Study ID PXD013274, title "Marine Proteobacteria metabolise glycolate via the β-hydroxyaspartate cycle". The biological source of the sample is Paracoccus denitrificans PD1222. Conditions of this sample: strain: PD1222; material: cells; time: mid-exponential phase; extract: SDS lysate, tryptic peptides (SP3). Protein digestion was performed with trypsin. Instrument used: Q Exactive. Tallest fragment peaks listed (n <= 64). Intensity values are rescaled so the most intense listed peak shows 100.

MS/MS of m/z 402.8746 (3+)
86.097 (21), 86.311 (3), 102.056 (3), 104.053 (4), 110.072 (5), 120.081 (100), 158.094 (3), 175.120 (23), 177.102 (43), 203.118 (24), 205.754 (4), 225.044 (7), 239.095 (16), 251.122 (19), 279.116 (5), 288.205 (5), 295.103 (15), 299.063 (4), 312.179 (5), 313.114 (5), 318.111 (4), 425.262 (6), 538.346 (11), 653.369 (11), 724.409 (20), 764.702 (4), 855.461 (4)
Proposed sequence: GFFMADLLHR - confident
Formula: C56H83N15O13S
Calculated mass: 1205.6015 Da
Mass error: +0.3 ppm
Stretches of unproven order: G1-F3
Interpreted peaks:
  175.120 y1
  312.179 y2
  425.262 y3
  538.346 y4
  653.369 y5
  724.409 y6
  855.461 y7
  158.094 y1-NH3
  177.102 a2
  251.122 FM-CO internal
  279.116 FM internal
  318.111 MAD internal
  86.097 imm(L/I)
  104.053 imm(M)
  110.072 imm(H)
  120.081 imm(F)